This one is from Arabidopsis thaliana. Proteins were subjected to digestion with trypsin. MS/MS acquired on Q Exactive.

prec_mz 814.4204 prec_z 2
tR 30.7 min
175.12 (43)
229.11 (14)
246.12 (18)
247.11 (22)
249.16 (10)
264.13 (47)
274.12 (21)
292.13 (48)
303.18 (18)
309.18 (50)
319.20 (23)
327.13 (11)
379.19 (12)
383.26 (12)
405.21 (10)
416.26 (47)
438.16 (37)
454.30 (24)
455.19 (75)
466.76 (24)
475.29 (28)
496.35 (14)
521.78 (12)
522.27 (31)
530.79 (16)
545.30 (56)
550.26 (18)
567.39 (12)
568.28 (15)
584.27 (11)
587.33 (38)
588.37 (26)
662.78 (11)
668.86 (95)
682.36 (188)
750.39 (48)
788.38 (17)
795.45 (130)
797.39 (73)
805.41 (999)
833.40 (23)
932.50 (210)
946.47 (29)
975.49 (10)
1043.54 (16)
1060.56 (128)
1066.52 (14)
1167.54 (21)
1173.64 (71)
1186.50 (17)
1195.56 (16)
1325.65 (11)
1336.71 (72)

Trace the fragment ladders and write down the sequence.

The precursor sits at m/z 814.4204 with charge 2+, so the neutral mass is 1626.826 Da.

Reading from the C-terminal end, the y series starts at water plus a proton (19.018):
y1 175.12: +156.10 = R
y2 303.18: +128.06 = Q
y3 416.26: +113.08 = L/I
y4 545.30: +129.04 = E
y5 682.36: +137.06 = H
y6 795.45: +113.09 = L/I
y7 932.50: +137.05 = H
y8 1060.56: +128.06 = Q
y9 1173.64: +113.08 = L/I
y10 1336.71: +163.07 = Y
Taking the last y ion from MH+ leaves 291.12 = a gap that fits Q + Y (order open)

Series: b; read from: N-terminus; start: a proton (1.007):
b2 292.13: +291.12 = a gap that fits Q + Y (order open)
b3 455.19: +163.06 = Y
b4 568.28: +113.09 = L/I
b6 833.40: +265.12 = a gap that fits H + Q (order open)
b7 946.47: +113.07 = L/I
b ion 1325.65: +379.18 = residues not identified by this step
Interval from the last b ion to the full peptide (MH+ less H2O): 284.17 = a gap that fits Q + R (order open)

Sequence with mass gaps: [291.12]YLQHLHELQR. Each L may be isoleucine.

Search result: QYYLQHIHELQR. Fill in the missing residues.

QY accounts for the 291.12 gap (calc. 291.122).
Its calculated mass is 1626.827 Da, and the precursor gives 1626.826.

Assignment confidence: 0.99
Explained peaks: 175.12 -> y1; 264.13 -> a2; 274.12 -> b2-H2O; 292.13 -> b2; 303.18 -> y2; 327.13 -> int. YY; 405.21 -> int. YLQ; 416.26 -> y3; 438.16 -> b3-NH3; 455.19 -> b3; 466.76 -> y7++; 521.78 -> y8-H2O++; 522.27 -> y8-NH3++; 530.79 -> y8++; 545.30 -> y4; 550.26 -> b4-H2O; 568.28 -> b4; 587.33 -> y9++; 668.86 -> y10++; 682.36 -> y5; 750.39 -> y11++; 795.45 -> y6; 805.41 -> p-H2O++; 833.40 -> b6; 932.50 -> y7; 946.47 -> b7; 1043.54 -> y8-NH3; 1060.56 -> y8; 1066.52 -> b8-NH3; 1173.64 -> y9; 1195.56 -> b9-NH3; 1325.65 -> b10; 1336.71 -> y10